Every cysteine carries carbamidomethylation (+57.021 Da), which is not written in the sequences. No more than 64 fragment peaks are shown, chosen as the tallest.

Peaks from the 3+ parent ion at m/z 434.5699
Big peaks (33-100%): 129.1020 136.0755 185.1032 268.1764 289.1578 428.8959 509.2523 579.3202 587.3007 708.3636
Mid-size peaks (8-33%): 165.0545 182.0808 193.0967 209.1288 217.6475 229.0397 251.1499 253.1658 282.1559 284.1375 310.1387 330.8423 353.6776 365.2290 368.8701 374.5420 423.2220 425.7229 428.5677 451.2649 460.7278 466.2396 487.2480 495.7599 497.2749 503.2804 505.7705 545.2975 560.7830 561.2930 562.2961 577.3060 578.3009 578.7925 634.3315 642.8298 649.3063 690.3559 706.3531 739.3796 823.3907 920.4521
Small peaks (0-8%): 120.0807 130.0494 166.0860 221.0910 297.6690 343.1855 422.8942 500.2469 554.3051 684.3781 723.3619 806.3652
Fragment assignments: y_1 +Y 182.0808 | y_3 +RL 451.2649 | y_4 +Q 579.3202 | y_5 +E 708.3636 | y_6 +D 823.3907 | y_7 +P 920.4521 | y_7^2 460.7278 | y_8^2 +P 509.2523 | y_9^2 +R 587.3007 | b_5^2 297.6690 | y_4-NH3 562.2961 | y_5-H2O 690.3559 | y_6-NH3 806.3652 | y_8-H2O^2 500.2469 | y_9-H2O^2 578.3009 | y_9-NH3^2 578.7925 | b_2-NH3 268.1764 | b_3-NH3 365.2290 | b_5-NH3 577.3060 | b_5-NH3^2 289.1578 | b_6-NH3 706.3531 | b_6-NH3^2 353.6776 | b_8-NH3^2 495.7599 | precursor-H2O^3 428.5677 | precursor-NH3^3 428.8959 | PPD internal 310.1387 | RPPD internal 466.2396 | imm Y 136.0755
Best candidate: KRPPDEQRLY
Probability correct: 99%
Mods: none
Molecular formula: C57H92N18O17
Monoisotopic mass: 1300.6888 Da
Backbone bonds with an ion: 8 of 9
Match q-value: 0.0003
Species: Homo sapiens
Observed mass: 1300.688 Da
Residues the ladder does not order: R8-L9

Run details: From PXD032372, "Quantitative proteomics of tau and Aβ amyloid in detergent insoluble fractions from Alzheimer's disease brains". The sample analysed here came from Homo sapiens. Sample details: material: frontal cortex; clinical group: Alzheimer's disease. The proteins underwent Lys-N digestion. Mass spectrometer: Orbitrap Eclipse. Fragmentation method: HCD.